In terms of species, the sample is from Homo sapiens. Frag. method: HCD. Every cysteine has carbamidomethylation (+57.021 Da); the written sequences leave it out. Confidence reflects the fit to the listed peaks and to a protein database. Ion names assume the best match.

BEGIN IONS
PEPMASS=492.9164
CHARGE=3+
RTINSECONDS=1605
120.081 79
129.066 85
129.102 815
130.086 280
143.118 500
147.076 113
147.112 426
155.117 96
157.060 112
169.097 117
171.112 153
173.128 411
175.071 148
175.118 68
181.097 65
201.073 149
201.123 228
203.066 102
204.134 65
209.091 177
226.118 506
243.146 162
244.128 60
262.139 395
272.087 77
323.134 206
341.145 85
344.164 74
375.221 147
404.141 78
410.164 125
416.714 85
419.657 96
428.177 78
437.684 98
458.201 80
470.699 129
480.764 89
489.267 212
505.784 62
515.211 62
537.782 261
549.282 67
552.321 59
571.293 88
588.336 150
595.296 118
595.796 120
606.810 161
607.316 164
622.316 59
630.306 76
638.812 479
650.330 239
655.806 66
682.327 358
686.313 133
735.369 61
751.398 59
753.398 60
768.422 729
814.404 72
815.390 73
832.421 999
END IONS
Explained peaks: 147.112 [y1] | 262.139 [y2] | 375.221 [y3] | 489.267 [y4] | 588.336 [y5] | 735.369 [y6] | 832.421 [y7] | 416.714 [y7^2] | 480.764 [y8^2] | 537.782 [y9^2] | 595.296 [y10^2] | 638.812 [y11^2] | 682.327 [y12^2] | 201.123 [b2] | 129.102 [y1-H2O] | 130.086 [y1-NH3] | 244.128 [y2-H2O] | 768.422 [y7-CH4SO] | 814.404 [y7-H2O] | 815.390 [y7-NH3] | 505.784 [y9-CH4SO^2] | 606.810 [y11-CH4SO^2] | 650.330 [y12-CH4SO^2] | 173.128 [a2] | 147.076 [internal-SS-CO] | 157.060 [internal-SS-H2O] | 175.071 [internal-SS] | 203.066 [internal-SD] | 243.146 [internal-NK] | 344.164 [internal-PM[Oxidation]V] | 404.141 [internal-SSDN] | 571.293 [internal-PM[Oxidation]VNL] | 686.313 [internal-PM[Oxidation]VNLD] | 595.796 [y10^2 iso1] | 607.316 [y11-CH4SO^2 iso1]
Suggested sequence: LSSDNKPM[Oxidation]VNLDK
Match probability: 99%
Next best: nothing close
Molecular formula: C61H105N17O23S; Theoretical neutral mass: 1475.7290 Da; Precursor mass error: -1.1 ppm; Matched intensity: 70%; Source protein: SAP domain-containing ribonucleoprotein (SARNP, P82979); Position in protein: 137-149; Precursor neutral mass: 1475.727 Da; Residues whose order the peaks leave open: none